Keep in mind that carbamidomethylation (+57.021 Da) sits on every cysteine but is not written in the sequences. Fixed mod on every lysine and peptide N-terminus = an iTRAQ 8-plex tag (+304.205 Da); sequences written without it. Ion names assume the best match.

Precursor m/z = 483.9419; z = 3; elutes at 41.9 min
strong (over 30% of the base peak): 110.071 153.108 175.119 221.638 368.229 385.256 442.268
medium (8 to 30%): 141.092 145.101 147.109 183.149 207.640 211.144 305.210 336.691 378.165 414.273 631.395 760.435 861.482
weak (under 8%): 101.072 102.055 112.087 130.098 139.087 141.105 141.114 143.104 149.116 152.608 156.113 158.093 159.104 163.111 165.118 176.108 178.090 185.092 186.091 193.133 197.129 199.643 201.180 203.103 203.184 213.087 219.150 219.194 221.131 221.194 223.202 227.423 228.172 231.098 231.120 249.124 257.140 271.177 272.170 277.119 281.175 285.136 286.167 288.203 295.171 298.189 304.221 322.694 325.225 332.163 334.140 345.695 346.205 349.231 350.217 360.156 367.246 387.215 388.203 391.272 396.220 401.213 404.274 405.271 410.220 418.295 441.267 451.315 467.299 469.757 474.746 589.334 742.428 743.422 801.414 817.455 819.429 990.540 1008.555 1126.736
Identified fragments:
175.119: y1 +R
288.203: y2 +L
385.256: y3 +P
193.133: y3++
631.395: y5 +FV
760.435: y6 +E
861.482: y7 +T
1008.555: y8 +F
442.268: b1 +H
221.638: b1++
589.334: b2 +F
295.171: b2++
345.695: b3++ +T
819.429: b4 +E
410.220: b4++
158.093: y1-NH3
271.177: y2-NH3
367.246: y3-H2O
368.229: y3-NH3
467.299: y4-NH3
742.428: y6-H2O
743.422: y6-NH3
990.540: y8-H2O
286.167: b2-H2O++
336.691: b3-H2O++
801.414: b4-H2O
401.213: b4-H2O++
474.746: b5-H2O++
414.273: a1
183.149: int. PL-CO
197.129: int. VP
203.103: int. TE-CO
211.144: int. PL
213.087: int. TE-H2O
231.098: int. TE
249.124: int. FT
277.119: int. EF
360.156: int. FTE-H2O
378.165: int. FTE
102.055: imm E
110.071: imm H
112.087: imm R-NH3
Peptide matches:
  HFTEFVPLR - secure
Modified residues: only the fixed ones | Molecular formula: C62[13C]7H104N17[15N]O16 | Calculated mass: 1448.8083 Da | Backbone bonds with an ion: 7 of 8 | Protein's organism: Capra hircus | Residues the ladder does not order: F5-V6

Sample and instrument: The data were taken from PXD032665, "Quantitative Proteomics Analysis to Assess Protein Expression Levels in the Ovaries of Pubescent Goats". Species of origin: Capra hircus. Proteolysis was carried out with trypsin. Mass spectrometer used: Q Exactive HF.